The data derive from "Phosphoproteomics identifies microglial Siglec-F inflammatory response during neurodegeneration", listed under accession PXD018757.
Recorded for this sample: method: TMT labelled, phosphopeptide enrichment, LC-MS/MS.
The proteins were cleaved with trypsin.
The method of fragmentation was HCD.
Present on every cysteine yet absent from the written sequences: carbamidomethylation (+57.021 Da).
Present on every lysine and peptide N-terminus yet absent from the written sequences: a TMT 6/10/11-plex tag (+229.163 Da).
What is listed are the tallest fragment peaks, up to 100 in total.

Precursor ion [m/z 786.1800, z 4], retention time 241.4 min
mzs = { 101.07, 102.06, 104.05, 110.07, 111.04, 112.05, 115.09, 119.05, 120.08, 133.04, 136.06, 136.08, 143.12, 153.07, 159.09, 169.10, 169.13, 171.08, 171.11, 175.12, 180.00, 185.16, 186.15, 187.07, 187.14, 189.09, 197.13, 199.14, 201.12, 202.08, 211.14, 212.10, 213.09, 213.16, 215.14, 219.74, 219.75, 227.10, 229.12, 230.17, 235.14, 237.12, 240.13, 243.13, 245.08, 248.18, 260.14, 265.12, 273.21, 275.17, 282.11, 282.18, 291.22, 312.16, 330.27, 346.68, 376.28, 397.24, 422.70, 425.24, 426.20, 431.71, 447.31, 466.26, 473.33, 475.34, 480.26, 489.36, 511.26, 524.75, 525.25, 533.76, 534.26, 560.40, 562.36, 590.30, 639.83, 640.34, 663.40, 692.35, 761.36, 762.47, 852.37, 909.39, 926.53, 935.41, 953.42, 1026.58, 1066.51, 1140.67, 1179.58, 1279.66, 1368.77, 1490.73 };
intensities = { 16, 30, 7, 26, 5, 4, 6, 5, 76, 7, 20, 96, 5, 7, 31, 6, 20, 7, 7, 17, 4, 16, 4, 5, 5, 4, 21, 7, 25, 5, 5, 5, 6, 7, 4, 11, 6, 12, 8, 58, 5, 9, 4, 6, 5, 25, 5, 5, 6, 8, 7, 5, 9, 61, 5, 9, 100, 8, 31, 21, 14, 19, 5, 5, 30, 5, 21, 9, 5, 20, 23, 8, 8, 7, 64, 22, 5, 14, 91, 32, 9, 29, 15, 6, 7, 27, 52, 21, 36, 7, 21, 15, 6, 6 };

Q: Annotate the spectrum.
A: 376.28: y1 | 562.36: y2 | 663.40: y3 | 762.47: y4 | 1026.58: y6 | 480.26: b2 | 692.35: b4 | 852.37: b5 | 953.42: b6 | 1066.51: b7 | 1179.58: b8 | 935.41: b6-H2O | 312.16: PVD internal | 425.24: PVDI internal | 426.20: NPVD internal | 133.04: imm(C(cam)) | 136.08: imm(Y) | 159.09: imm(W) | 230.17: cleaved tag

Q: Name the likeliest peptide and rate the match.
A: YSPDCTIIVVSNPVDILTYVTWK, 99%

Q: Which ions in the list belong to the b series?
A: b2, b4, b5, b6, b7 and b8.

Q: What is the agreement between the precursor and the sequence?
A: Calc. m/z 786.1791, error +1.1 ppm.